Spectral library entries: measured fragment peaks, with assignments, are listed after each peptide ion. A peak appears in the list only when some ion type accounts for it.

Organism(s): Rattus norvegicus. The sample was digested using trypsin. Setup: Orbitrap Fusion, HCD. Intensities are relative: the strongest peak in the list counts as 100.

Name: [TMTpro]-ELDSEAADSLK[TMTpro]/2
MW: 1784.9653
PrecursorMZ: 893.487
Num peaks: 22
305.2145 67 whole tag
406.2622 11 a1
419.2574 6 y5++
434.2571 71 b1
451.3201 100 y1
547.3406 13 b2
564.4024 11 y2
651.4363 55 y3
662.3679 58 b3
749.4021 16 b4
766.4639 8 y4
837.4974 13 y5
850.4478 10 a5
860.4312 7 b5-H2O
878.4427 34 b5
908.5383 16 y6
949.4782 31 b6
1020.5173 16 b7
1124.6117 18 y8
1135.5425 44 b8
1317.6497 11 b10-H2O
1335.6564 8 b10
Chance of being right: 99%

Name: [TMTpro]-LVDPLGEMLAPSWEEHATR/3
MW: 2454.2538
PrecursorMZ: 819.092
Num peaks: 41
157.0971 3 internal PS-CO
159.0917 5 imm W
175.1190 4 y1
185.0921 7 internal PS
187.0713 13 internal GE
209.1033 3 internal HA
217.1369 4 internal ML-CO
245.1317 3 internal ML
261.0905 2 internal EM
268.1655 8 internal PLG
276.1669 3 y2
305.2144 5 whole tag
347.2037 5 y3
390.3035 5 a1
397.2083 6 internal PLGE
418.2986 20 b1
456.2043 3 y7-NH3++
464.7175 4 y7++
484.2626 14 y4
508.2332 3 y8++
517.3669 21 b2
556.7593 9 y9++
613.3050 9 y5
629.2560 3 internal PSWEE
632.3938 100 b3
729.4459 15 b4
742.3480 8 y6
766.3155 4 internal PSWEEH
814.5353 4 a5
842.5305 17 b5
899.5518 14 b6
928.4269 7 y7
1015.4583 10 y8
1028.5942 25 b7
1094.5018 4 y9-H2O
1112.5110 53 y9
1159.6344 5 b8
1183.5483 12 y10
1184.5508 12 y10 isotope
1296.6333 8 y11
1613.7388 2 y14
Chance of being right: 99%